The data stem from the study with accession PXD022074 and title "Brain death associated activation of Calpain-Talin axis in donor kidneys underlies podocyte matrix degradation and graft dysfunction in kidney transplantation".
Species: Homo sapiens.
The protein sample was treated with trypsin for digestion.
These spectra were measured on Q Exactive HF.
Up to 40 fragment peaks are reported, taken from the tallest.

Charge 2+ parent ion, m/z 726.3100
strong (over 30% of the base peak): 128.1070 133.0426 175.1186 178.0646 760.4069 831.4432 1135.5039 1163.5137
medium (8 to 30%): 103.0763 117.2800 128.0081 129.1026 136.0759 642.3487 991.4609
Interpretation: C[+57.0215]QGDC[+57.0215]AGALSWAR
Chance of being right: 90%
Lower-ranked matches: nothing close
Modifications: carbamidomethylation on C1 and carbamidomethylation on C5; Elemental formula: C58H90N20O20S2; Intensity explained: 50%; Bond coverage: 5 of 12; Protein match: Prominin-2 (PROM2, Q8N271); Residues whose order the peaks leave open: C1-Q2, G3-D4, G7-A12
What each peak is:
- a1, 133.04
- y1, 175.12
- y7, 760.41
- y8, 831.44
- y9, 991.46
- y11, 1163.51